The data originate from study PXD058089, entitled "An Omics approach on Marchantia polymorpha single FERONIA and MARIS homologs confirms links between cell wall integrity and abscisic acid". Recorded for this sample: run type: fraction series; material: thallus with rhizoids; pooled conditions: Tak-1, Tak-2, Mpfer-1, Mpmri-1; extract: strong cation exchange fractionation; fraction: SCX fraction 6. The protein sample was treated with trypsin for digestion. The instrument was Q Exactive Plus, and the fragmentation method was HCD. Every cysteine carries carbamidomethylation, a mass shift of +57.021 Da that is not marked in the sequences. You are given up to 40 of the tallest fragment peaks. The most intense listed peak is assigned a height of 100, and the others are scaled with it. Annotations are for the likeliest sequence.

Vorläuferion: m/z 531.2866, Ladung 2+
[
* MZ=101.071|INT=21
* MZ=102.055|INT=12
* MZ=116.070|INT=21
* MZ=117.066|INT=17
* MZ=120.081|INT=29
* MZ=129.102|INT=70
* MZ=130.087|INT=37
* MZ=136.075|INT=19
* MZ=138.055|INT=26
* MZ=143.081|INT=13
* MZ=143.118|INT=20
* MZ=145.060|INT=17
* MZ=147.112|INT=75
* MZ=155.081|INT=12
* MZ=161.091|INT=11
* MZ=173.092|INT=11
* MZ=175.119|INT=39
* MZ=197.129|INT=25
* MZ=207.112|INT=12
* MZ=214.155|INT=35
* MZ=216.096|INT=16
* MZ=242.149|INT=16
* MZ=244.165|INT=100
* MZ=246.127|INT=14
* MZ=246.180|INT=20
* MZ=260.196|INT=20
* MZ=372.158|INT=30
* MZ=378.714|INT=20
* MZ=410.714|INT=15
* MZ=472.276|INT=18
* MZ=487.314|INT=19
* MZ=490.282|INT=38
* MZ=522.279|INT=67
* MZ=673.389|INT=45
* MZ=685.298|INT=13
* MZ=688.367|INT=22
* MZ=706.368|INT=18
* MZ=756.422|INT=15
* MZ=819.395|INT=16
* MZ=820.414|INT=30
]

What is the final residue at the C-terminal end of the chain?
K, lysine.

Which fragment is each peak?
147.112 (y1 +K) | 246.180 (y2 +V) | 244.165 (y4++ +QL) | 673.389 (y6 +GE) | 820.414 (y7 +M(ox)) | 410.714 (y7++) | 242.149 (b2 +QL) | 129.102 (y1-H2O) | 130.087 (y1-NH3) | 756.422 (y7-CH4SO) | 378.714 (y7-CH4SO++) | 372.158 (b3-NH3) | 685.298 (b6-H2O) | 101.071 (a1) | 214.155 (a2) | 522.279 (precursor-H2O++) | 102.055 (immonium E)

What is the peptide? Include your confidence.
QLM(ox)GEQLVK (99%)

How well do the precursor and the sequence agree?
Against the calculated m/z of 531.2866, the error is 0.0 ppm.

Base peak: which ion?
The identity of the m/z 244.165 peak is y4++: the last 4 residues (QLVK), charge 2+.

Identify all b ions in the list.
b2.

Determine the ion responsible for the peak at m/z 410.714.
The m/z 410.714 peak is y7++, meaning the last 7 residues (MGEQLVK), charge 2+.